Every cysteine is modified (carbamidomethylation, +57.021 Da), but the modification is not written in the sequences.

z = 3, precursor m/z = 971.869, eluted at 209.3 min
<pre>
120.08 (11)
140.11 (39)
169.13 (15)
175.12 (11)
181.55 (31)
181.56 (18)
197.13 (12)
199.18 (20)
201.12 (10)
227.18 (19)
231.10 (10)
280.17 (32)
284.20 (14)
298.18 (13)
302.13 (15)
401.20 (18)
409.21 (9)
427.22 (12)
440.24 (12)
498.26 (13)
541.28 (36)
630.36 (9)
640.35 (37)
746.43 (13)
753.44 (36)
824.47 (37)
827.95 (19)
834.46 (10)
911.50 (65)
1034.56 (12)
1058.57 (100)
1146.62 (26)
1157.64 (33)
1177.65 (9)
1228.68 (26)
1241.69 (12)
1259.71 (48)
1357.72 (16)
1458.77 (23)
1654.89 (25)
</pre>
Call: ILGFMK[Propionyl]TK[Propionyl]DLPVTEAVFSALVTGHAR
Match confidence: fair
Precursor neutral mass: 2912.585 Da
Identified fragments:
<pre>
120.08 (11) [immonium F]
140.11 (39) [?]
169.13 (15) [int(PV-CO)]
175.12 (11) [y(1)]
181.55 (31) [?]
181.56 (18) [?]
197.13 (12) [int(PV)]
199.18 (20) [a(2)]
201.12 (10) [int(VT)]
227.18 (19) [b(2)]
231.10 (10) [int(TE)]
280.17 (32) [int(PVT-H2O)]
284.20 (14) [b(3)]
298.18 (13) [int(PVT)]
302.13 (15) [int(TEA)]
401.20 (18) [int(TK[Propionyl]D)]
409.21 (9) [?]
427.22 (12) [int(PVTE)]
440.24 (12) [y(4)]
498.26 (13) [int(PVTEA)]
541.28 (36) [y(5)]
630.36 (9) [b(10)++]
640.35 (37) [y(6)]
746.43 (13) [b(6)]
753.44 (36) [y(7)]
824.47 (37) [y(8)]
827.95 (19) [y(16)++]
834.46 (10) [b(14)-H2O++]
911.50 (65) [y(9)]
1034.56 (12) [?]
1058.57 (100) [y(10)]
1146.62 (26) [b(9)]
1157.64 (33) [y(11)]
1177.65 (9) [?]
1228.68 (26) [y(12)]
1241.69 (12) [b(10)-H2O]
1259.71 (48) [b(10)]
1357.72 (16) [y(13)]
1458.77 (23) [y(14)]
1654.89 (25) [y(16)]
</pre>

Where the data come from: The study's record names Escherichia coli and Homo sapiens. The sample: strain: A549; material: cells; treatment: 4% formaldehyde fixation; dose: 1 mM labeling reagent; time: 30 min labeling; medium: Ham's F-12K with 10% FBS. Proteins were proteolysed with trypsin. The peptide ions were fragmented by HCD; the mass spectrometer was Orbitrap Eclipse.